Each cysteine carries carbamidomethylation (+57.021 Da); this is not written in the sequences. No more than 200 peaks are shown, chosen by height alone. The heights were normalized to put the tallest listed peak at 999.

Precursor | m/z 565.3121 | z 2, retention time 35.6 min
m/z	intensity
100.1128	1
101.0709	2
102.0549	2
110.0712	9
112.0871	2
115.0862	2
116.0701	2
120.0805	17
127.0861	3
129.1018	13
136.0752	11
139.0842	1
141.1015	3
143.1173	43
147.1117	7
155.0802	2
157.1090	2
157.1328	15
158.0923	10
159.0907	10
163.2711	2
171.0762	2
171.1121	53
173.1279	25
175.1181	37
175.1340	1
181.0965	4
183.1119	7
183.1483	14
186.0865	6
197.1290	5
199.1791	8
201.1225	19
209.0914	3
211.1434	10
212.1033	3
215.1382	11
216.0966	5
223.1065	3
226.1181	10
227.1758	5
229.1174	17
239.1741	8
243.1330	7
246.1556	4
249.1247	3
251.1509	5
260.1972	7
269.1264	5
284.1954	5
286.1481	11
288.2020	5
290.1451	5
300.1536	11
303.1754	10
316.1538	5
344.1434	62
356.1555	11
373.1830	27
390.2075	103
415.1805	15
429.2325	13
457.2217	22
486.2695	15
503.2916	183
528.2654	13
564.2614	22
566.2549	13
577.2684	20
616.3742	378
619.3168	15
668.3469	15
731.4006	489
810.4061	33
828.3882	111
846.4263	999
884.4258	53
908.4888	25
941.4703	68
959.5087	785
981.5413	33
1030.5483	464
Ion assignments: 175.1181 -> y1 +R | 303.1754 -> y2 +Q | 390.2075 -> y3 +S | 503.2916 -> y4 +L | 616.3742 -> y5 +L | 731.4006 -> y6 +D | 846.4263 -> y7 +D | 959.5087 -> y8 +L | 1030.5483 -> y9 +A | 171.1121 -> b2 +VA | 284.1954 -> b3 +L | 157.1090 -> y1-H2O | 158.0923 -> y1-NH3 | 286.1481 -> y2-NH3 | 373.1830 -> y3-NH3 | 486.2695 -> y4-NH3 | 143.1173 -> a2 | 173.1279 -> internal LS-CO | 183.1119 -> internal LS-H2O | 199.1791 -> internal LL-CO | 201.1225 -> internal LS | 216.0966 -> internal SQ | 227.1758 -> internal LL | 229.1174 -> internal LD | 300.1536 -> internal ALD | 344.1434 -> internal LDD | 415.1805 -> internal ALDD | 429.2325 -> internal DLLS | 101.0709 -> imm Q | 112.0871 -> imm R-NH3
Matches:
1. VALDDLLSQR [0.99]
Modifications: none
Chemical formula: C48H84N14O17
Cleavages seen: 9 of 9
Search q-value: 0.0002
Neutral mass: 1128.610 Da
Order not shown by the fragments: none

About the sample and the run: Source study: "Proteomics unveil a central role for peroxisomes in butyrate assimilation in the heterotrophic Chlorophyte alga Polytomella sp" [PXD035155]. The sample was sourced from Polytomella sp. SAG 198.80. Experimental condition: strain: SAG 198.80; material: cells; medium: HBP medium with butyrate (1 gC/L); time: exponential growth phase. Cleaved with trypsin. Measured on Q Exactive HF.